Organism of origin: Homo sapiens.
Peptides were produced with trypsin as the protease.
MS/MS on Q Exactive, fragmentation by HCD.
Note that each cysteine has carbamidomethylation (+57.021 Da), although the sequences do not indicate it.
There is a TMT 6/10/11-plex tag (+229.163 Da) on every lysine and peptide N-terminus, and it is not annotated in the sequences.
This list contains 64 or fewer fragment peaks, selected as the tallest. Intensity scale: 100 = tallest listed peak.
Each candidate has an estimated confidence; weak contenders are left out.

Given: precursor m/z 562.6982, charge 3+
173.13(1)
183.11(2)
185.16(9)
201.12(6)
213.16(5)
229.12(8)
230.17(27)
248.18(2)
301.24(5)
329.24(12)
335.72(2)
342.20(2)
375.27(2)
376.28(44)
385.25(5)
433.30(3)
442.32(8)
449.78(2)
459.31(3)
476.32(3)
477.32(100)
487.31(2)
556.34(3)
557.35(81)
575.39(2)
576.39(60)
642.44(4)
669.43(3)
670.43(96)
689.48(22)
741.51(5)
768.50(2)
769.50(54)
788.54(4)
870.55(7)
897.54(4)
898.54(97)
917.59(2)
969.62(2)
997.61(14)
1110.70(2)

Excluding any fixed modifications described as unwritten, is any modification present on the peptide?
No.

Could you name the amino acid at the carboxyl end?
That is lysine (K).

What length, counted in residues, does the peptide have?
11 residues.

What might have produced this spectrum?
{"VLDLVEVLVTK": 0.99}

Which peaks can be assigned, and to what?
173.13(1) internal VT-CO
183.11(2) internal VT-H2O
185.16(9) internal LV-CO
201.12(6) internal VT
213.16(5) internal LV
229.12(8) internal LD
230.17(27) whole tag
248.18(2) ?
301.24(5) a1
329.24(12) b1
335.72(2) ?
342.20(2) internal LDL
375.27(2) ?
376.28(44) y1
385.25(5) ?
433.30(3) ?
442.32(8) b2
449.78(2) ?
459.31(3) y2-H2O
476.32(3) ?
477.32(100) y2
487.31(2) ?
556.34(3) ?
557.35(81) b3
575.39(2) ?
576.39(60) y3
642.44(4) a4
669.43(3) ?
670.43(96) b4
689.48(22) y4
741.51(5) a5
768.50(2) ?
769.50(54) b5
788.54(4) y5
870.55(7) a6
897.54(4) ?
898.54(97) b6
917.59(2) y6
969.62(2) a7
997.61(14) b7
1110.70(2) b8

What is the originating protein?
Myb-binding protein 1A (MYBBP1A, Q9BQG0), residues 828 to 838.